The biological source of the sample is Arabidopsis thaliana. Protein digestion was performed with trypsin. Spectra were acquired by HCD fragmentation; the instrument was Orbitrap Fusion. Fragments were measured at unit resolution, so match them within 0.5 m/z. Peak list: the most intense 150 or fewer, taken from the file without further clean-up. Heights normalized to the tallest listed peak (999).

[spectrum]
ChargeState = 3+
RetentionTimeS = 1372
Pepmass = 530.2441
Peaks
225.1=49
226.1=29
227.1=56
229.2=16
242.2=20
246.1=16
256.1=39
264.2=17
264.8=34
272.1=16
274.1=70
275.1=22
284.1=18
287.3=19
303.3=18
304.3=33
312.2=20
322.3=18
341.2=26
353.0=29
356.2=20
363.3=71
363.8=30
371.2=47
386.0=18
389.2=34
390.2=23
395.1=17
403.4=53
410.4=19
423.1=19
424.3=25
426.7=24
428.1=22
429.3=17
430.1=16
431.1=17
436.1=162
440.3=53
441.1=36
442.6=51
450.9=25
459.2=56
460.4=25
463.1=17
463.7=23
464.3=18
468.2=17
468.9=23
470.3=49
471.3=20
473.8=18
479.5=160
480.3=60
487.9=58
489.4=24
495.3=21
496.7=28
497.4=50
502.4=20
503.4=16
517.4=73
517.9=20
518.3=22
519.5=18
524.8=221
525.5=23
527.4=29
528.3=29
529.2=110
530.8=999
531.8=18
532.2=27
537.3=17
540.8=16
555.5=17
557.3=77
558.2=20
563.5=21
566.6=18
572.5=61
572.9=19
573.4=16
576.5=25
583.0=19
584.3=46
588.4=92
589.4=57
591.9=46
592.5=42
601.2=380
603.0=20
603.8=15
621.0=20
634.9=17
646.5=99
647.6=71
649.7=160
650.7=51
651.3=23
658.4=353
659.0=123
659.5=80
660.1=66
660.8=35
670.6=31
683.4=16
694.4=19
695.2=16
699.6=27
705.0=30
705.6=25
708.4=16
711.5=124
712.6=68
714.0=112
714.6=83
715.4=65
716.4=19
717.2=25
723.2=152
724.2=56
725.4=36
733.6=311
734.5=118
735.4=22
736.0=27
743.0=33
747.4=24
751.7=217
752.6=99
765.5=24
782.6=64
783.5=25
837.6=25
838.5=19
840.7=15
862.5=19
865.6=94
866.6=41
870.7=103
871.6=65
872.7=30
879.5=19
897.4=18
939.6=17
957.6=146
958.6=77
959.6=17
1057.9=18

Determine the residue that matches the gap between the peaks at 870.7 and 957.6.
The separation is 86.9, consistent with serine (S) at residue mass 87.0.

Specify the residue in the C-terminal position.
R (arginine).

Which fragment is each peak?
304.3 -> y2 +ER | 403.4 -> y3 +V | 502.4 -> y4 +V | 646.5 -> y6 +GS | 733.6 -> y7 +S | 870.7 -> y8 +H | 436.1 -> y8 2+ | 957.6 -> y9 +S | 479.5 -> y9 2+ | 601.2 -> y12 2+ +GSV | 658.4 -> y13 2+ +D | 723.2 -> y14 2+ +E | 751.7 -> y15 2+ +G | 274.1 -> b3 +SGE | 389.2 -> b4 +D | 371.2 -> b4-H2O | 734.5 -> y7 isotope | 871.6 -> y8 isotope | 958.6 -> y9 isotope

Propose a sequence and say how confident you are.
{"SGEDGSVSHSGSVVER": "high, 99%"}